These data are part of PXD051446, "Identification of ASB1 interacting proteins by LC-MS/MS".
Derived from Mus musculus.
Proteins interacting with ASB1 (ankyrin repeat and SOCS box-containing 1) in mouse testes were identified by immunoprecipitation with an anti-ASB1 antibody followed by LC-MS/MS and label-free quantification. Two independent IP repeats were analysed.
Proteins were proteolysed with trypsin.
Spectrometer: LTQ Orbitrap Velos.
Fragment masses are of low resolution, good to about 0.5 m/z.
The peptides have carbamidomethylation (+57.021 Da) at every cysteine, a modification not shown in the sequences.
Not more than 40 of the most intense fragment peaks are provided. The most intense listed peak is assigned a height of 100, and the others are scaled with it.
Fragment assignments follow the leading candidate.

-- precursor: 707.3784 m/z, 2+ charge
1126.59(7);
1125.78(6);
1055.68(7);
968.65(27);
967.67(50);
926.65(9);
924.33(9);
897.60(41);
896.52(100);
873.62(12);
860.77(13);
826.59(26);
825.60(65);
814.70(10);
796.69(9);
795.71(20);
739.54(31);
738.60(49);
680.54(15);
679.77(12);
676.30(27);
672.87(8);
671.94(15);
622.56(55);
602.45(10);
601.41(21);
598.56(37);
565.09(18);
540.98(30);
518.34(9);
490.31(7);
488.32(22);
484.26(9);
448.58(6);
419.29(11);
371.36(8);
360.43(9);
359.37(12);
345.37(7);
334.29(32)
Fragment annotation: y3 (359.37) | y4 (488.32) | y5 (601.41) | y6 (738.60) | y7 (825.60) | y8 (896.52) | y9 (967.67) | y10(2+) (540.98) | y11(2+) (598.56) | b3 (334.29) | b5 (518.34) | b7 (676.30) | b9 (926.65) | b10 (1055.68) | b11 (1126.59) | a4 (419.29) | a5 (490.31) | y5+i (602.45) | y7+i (826.59) | y8+i (897.60) | y9+i (968.65)
Peptide call: FADLAASHLEALR, probability 99%
Chemical formula: C63H100N18O19 | Theoretical neutral mass: 1412.7412 Da | Backbone bonds with an ion: 10 of 12 | Measured neutral mass: 1412.742 Da | Order taken from the database: F1-A2, L12-R13